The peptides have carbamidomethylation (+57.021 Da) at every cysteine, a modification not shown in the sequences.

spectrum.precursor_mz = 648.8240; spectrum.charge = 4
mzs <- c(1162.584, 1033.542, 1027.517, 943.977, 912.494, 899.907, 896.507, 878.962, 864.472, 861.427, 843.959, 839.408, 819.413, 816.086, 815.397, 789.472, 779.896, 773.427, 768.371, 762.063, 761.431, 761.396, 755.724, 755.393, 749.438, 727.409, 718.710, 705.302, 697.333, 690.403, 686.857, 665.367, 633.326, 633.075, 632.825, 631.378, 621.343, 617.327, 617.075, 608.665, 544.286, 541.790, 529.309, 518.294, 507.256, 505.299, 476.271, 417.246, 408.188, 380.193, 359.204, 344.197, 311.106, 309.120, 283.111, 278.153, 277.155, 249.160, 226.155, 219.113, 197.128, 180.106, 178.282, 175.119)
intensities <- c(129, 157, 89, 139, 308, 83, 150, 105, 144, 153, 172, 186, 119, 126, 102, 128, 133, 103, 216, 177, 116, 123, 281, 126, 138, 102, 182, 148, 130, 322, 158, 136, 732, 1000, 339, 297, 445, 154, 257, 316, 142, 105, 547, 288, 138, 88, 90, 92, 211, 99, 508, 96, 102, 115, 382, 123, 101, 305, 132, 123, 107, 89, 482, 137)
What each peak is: 278.153 -> y2+, 621.343 -> y5+, 749.438 -> y6+, 896.507 -> y7+, 505.299 -> y8++, 912.494 -> y15++, 608.665 -> y15+++, 665.367 -> y17+++, 718.710 -> y18+++, 761.396 -> y19+++, 311.106 -> b2+, 705.302 -> b6-CH4SO+, 283.111 -> a2+, 632.825 -> precursor-CH4SO++++, 344.197 -> int. PFV, 518.294 -> int. ELFK, 633.075 -> precursor-CH4SO++++ iso1, 633.326 -> precursor-CH4SO++++ iso2
Leading candidate: M[Oxidation]YQCGLPKEM[Oxidation]ALELFKPFVMK
How sure: 90%
Chemical formula: C118H186N26O31S4 | Precursor mass error: +0.3 ppm | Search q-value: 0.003 | Precursor neutral mass: 2591.267 Da | Residues whose order the peaks leave open: M1-Y2, G5-L6, P7-E13, P17-V19, M20-K21

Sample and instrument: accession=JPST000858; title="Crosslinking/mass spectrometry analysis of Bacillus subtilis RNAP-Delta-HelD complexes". Experimental condition: organism: Bacillus subtilis; material: purified RNA polymerase complex; genotype: RNAP from helD and rpoE (delta) deletion strain; treatment: none (RNAP alone); extract: SEC-enriched crosslinked peptides; fraction: SEC fraction 6. Proteolysis was carried out with trypsin. The instrument was Orbitrap Fusion Lumos.